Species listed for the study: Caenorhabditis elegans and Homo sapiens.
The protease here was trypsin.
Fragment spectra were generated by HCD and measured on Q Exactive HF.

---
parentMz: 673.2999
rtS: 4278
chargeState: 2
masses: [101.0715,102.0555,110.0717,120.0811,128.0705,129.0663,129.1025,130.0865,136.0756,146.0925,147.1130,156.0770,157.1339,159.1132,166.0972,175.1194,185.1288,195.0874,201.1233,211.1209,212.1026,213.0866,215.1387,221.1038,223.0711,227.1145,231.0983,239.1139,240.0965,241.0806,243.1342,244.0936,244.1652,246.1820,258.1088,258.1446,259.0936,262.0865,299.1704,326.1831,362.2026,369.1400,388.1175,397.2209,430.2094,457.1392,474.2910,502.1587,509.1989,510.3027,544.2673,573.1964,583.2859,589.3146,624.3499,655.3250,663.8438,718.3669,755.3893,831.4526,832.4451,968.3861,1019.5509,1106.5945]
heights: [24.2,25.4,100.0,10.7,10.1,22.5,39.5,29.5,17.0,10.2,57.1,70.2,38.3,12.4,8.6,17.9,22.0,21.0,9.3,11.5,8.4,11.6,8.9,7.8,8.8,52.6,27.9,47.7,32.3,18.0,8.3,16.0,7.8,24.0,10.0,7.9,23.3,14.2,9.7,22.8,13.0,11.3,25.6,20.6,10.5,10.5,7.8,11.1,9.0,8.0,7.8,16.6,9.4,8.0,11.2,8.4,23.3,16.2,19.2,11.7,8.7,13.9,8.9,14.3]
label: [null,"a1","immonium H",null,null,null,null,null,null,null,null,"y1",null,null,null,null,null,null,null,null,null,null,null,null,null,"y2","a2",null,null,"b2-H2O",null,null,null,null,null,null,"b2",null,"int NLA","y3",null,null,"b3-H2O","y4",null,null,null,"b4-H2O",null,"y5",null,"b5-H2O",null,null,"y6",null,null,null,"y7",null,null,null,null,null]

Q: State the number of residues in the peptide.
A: Its length is 12 residues.

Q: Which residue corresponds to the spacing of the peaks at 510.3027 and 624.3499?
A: The difference is 114.0472, which corresponds to asparagine (N), residue mass 114.0429.

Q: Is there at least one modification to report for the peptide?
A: Yes, it bears oxidation on M3.

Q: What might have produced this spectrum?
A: EEM[Oxidation]NAMNLAVAH (prob. 99%)